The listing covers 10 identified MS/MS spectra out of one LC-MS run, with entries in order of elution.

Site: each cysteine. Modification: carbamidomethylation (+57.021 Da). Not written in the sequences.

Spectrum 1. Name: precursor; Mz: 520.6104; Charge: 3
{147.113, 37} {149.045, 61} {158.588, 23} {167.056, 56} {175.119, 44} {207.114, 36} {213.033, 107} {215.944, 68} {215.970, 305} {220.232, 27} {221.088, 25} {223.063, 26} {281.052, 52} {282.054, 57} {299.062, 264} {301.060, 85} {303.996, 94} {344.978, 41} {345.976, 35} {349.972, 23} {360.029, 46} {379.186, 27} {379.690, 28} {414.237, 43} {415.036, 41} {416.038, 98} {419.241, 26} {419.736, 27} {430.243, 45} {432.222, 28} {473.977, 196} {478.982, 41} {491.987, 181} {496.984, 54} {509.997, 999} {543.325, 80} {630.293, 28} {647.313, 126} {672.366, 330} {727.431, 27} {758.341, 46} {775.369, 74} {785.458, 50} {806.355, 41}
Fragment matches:
| m/z | ion |
|---|---|
| 175.12 | y(1) |
| 432.22 | y(3) |
| 647.31 | y(5) |
| 775.37 | y(6) |
| 430.24 | b(4) |
| 543.33 | b(5) |
| 672.37 | b(6) |
| 785.46 | b(7) |
| 630.29 | y(5)-NH3 |
| 758.34 | y(6)-NH3 |
| 379.19 | y(6)-H2O²⁺ |
| 207.11 | b(4)-NH3²⁺ |
Best candidate: RSVSLELQQSQER (99%)
Theoretical neutral mass: 1558.8063 Da

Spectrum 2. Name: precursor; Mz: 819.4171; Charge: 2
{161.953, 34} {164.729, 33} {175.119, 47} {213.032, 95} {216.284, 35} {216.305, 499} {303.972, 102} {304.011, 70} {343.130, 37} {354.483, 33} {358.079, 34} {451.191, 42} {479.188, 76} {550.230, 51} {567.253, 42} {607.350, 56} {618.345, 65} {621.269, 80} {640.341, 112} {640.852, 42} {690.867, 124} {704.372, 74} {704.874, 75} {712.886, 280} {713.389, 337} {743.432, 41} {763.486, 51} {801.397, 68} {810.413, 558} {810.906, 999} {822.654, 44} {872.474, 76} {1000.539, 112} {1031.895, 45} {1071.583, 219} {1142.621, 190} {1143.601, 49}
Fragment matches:
| m/z | ion |
|---|---|
| 175.12 | y(1) |
| 1000.54 | y(8) |
| 1071.58 | y(9) |
| 1142.62 | y(10) |
| 640.34 | y(11)²⁺ |
| 690.87 | y(12)²⁺ |
| 567.25 | b(5) |
| 479.19 | b(4)-NH3 |
| 550.23 | b(5)-NH3 |
| 621.27 | b(6)-NH3 |
| 810.41 | precursor-H2O²⁺ |
| 810.91 | precursor-NH3²⁺ |
Best candidate: QETHAAQEEVQVLR (99%)
Theoretical neutral mass: 1636.8169 Da

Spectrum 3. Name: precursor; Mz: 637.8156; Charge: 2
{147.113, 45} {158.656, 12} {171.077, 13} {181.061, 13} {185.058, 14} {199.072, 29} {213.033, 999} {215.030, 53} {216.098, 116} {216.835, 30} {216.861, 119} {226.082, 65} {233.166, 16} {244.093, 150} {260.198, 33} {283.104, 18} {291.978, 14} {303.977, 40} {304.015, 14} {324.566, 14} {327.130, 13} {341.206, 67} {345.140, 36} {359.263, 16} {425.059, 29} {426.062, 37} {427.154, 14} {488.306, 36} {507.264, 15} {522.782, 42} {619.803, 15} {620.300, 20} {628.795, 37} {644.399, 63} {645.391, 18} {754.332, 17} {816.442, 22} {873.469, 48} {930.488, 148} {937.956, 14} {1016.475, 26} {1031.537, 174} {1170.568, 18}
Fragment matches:
| m/z | ion |
|---|---|
| 147.11 | y(1) |
| 260.20 | y(2) |
| 359.26 | y(3) |
| 488.31 | y(4) |
| 644.40 | y(6) |
| 816.44 | y(8) |
| 873.47 | y(9) |
| 930.49 | y(10) |
| 1031.54 | y(11) |
| 244.09 | b(2) |
| 345.14 | b(3) |
| 507.26 | y(11)-H2O²⁺ |
| 226.08 | b(2)-H2O |
| 327.13 | b(3)-H2O |
| 216.10 | a(2) |
Best candidate: NETGGGDGVEVLK (99%)
Theoretical neutral mass: 1273.6150 Da

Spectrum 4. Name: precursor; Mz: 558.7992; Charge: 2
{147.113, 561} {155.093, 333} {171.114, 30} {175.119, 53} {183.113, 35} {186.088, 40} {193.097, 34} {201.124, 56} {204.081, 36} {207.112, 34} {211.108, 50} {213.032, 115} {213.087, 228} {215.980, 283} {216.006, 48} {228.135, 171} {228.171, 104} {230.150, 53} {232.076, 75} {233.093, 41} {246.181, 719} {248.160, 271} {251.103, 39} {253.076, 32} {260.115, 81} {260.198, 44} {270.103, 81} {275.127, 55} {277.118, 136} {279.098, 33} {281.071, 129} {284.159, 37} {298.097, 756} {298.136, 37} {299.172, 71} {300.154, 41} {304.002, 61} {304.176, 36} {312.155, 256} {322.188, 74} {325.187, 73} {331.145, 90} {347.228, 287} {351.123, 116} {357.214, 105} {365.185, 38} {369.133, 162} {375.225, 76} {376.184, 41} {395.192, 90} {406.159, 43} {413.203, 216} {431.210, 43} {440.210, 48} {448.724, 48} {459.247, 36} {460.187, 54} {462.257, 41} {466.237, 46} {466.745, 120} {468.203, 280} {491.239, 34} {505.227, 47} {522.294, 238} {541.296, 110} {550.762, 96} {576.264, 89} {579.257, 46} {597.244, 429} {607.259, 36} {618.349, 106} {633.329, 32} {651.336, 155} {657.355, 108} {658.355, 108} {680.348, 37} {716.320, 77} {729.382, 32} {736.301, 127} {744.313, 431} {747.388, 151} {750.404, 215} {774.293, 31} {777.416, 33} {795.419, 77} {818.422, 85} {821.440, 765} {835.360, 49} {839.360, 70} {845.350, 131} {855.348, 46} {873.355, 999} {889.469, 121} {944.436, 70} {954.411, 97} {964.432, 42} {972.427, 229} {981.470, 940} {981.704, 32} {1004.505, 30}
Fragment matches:
| m/z | ion |
|---|---|
| 147.11 | y(1) |
| 260.20 | y(2) |
| 618.35 | y(6) |
| 747.39 | y(7) |
| 818.42 | y(8) |
| 889.47 | y(9) |
| 228.14 | b(2) |
| 299.17 | b(3) |
| 729.38 | y(7)-H2O |
| 211.11 | b(2)-NH3 |
Best candidate: LNAAEGSDVLK (90%)
Theoretical neutral mass: 1115.5823 Da
Probably co-isolated: HCAVEFEVK/2 at m/z 559.77, with y(2) 246.18, b(2) 298.10, b(3) 369.13, y(3) 375.23, b(4) 468.20, y(4) 522.29, b(5) 597.24, y(5) 651.34, b(6) 744.31, y(6) 750.40, y(7) 821.44, b(7) 873.36, b(8) 972.43, y(8) 981.47

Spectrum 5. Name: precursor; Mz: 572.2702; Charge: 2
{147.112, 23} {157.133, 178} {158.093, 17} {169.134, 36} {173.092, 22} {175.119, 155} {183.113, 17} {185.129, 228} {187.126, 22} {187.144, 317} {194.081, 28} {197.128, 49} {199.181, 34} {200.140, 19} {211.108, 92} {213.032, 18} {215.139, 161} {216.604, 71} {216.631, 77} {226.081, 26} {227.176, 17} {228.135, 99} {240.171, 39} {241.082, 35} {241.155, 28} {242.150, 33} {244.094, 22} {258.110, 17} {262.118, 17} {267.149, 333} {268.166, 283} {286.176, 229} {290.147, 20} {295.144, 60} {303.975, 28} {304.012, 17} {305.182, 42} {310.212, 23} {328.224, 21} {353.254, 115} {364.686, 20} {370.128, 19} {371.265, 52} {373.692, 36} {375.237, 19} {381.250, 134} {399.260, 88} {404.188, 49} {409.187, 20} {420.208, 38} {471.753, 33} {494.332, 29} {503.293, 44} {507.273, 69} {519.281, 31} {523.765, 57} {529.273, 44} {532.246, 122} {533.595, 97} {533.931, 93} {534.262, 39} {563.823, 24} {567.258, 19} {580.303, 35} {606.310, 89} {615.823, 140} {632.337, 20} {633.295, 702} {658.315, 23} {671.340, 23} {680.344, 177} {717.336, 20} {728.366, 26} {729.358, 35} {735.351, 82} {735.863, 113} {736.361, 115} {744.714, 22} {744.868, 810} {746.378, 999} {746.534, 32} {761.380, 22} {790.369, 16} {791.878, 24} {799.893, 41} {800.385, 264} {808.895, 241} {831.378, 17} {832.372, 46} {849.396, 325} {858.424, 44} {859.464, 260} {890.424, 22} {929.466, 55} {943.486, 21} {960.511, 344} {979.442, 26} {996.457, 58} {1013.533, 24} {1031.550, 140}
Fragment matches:
| m/z | ion |
|---|---|
| 147.11 | y(1) |
| 305.18 | y(3) |
| 420.21 | y(4) |
| 519.28 | y(5) |
| 606.31 | y(6) |
| 735.35 | y(7) |
| 849.40 | y(8) |
| 996.46 | y(9) |
| 295.14 | b(2) |
| 409.19 | b(3) |
| 200.14 | y(2)-H2O |
| 717.34 | y(7)-H2O |
| 831.38 | y(8)-H2O |
| 832.37 | y(8)-NH3 |
| 979.44 | y(9)-NH3 |
| 267.15 | a(2) |
Best candidate: FFNESVDSAK (90%)
Theoretical neutral mass: 1142.5244 Da

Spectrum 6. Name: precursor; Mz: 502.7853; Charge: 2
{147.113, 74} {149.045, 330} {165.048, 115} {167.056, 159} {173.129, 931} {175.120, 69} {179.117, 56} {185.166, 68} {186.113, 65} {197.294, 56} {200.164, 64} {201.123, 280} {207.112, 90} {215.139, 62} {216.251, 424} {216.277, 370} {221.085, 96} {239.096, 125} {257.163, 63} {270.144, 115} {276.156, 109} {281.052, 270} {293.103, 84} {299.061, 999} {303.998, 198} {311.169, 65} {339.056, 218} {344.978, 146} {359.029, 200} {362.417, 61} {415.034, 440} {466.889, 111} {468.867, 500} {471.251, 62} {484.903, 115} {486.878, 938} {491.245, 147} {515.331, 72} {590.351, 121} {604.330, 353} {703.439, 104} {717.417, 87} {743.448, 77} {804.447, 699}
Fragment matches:
| m/z | ion |
|---|---|
| 147.11 | y(1) |
| 276.16 | y(2) |
| 491.25 | y(4) |
| 604.33 | y(5) |
| 717.42 | y(6) |
| 804.45 | y(7) |
| 201.12 | b(2) |
| 270.14 | b(3)-H2O |
| 173.13 | a(2) |
Best candidate: SLSLLSQEK (99%)
Theoretical neutral mass: 1003.5550 Da

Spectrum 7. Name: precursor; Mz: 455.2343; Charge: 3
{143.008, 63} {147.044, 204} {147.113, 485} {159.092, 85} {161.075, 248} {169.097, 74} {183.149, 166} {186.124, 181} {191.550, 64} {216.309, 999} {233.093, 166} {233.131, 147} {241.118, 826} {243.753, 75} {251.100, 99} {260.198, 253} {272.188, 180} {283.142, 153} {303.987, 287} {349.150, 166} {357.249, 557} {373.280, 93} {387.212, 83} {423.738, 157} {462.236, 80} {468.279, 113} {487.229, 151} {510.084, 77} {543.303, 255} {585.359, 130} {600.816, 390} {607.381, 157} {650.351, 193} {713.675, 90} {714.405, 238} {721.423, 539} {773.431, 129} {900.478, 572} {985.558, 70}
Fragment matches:
| m/z | ion |
|---|---|
| 147.11 | y(1) |
| 260.20 | y(2) |
| 357.25 | y(3) |
| 585.36 | y(5) |
| 714.41 | y(6) |
| 900.48 | y(7) |
| 543.30 | y(9)²⁺ |
| 600.82 | y(10)²⁺ |
| 468.28 | y(4)-H2O |
| 251.10 | a(2) |
| 487.23 | internal DGKW |
| 159.09 | immonium W |
Best candidate: YDGKWEVEPLK (99%)
Theoretical neutral mass: 1362.6820 Da

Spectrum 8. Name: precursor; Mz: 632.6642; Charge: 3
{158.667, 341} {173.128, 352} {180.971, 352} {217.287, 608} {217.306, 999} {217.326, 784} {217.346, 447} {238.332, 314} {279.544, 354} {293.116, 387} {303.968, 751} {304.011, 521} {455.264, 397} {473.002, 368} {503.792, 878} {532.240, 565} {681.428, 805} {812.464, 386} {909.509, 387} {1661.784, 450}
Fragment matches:
| m/z | ion |
|---|---|
| 681.43 | y(7) |
| 812.46 | y(8) |
| 909.51 | y(9) |
| 455.26 | y(9)²⁺ |
| 503.79 | y(10)²⁺ |
| 293.12 | b(2) |
Best candidate: YEM[+15.9949]LHVTPPMGPPAVLK (90%)
Theoretical neutral mass: 1894.9685 Da

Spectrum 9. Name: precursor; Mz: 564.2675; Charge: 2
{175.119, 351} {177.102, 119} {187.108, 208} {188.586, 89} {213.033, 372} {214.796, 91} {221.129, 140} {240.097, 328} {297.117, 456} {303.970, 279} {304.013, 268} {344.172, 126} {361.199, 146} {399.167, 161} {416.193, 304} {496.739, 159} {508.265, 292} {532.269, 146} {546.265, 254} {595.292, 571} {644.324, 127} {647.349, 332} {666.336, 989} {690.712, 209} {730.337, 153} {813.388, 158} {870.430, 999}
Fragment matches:
| m/z | ion |
|---|---|
| 175.12 | y(1) |
| 361.20 | y(2) |
| 508.27 | y(3) |
| 595.29 | y(4) |
| 666.34 | y(5) |
| 870.43 | y(7) |
| 344.17 | y(2)-NH3 |
| 240.10 | b(2)-H2O |
| 297.12 | b(3)-H2O |
Best candidate: EQGFASFWR (99%)
Theoretical neutral mass: 1126.5196 Da

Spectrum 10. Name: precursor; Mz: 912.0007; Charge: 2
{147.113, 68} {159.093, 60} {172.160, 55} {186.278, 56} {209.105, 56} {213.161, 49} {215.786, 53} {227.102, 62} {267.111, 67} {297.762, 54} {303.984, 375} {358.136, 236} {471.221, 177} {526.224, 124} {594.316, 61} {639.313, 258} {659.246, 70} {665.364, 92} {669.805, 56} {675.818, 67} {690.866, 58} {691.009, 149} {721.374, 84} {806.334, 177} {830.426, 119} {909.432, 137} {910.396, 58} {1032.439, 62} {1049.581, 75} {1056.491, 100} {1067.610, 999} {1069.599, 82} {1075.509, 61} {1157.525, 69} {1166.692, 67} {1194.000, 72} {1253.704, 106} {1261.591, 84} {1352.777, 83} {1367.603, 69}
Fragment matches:
| m/z | ion |
|---|---|
| 147.11 | y(1) |
| 1067.61 | y(11) |
| 1166.69 | y(12) |
| 1253.70 | y(13) |
| 1352.78 | y(14) |
| 358.14 | b(3) |
| 471.22 | b(4) |
| 639.31 | b(6)-H2O |
| 213.16 | internal IV |
Best candidate: DNQIVSVPPGGALLDVTK (90%)
Theoretical neutral mass: 1821.9836 Da

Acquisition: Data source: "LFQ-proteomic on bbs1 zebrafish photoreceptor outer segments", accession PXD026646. Biological source: Danio rerio. Study of the role of Bbs1/BBSome in zebrafish photoreceptor outer segment protein composition. Outer segments were mechanically isolated and sucrose-gradient enriched from adult (5 month) zygotic bbs1 mutants and wild-type sibling controls (4 pooled samples each) and analysed by label-free quantitative proteomics. Enzyme: trypsin. The spectra come from Q Exactive HF, and fragmentation was by HCD.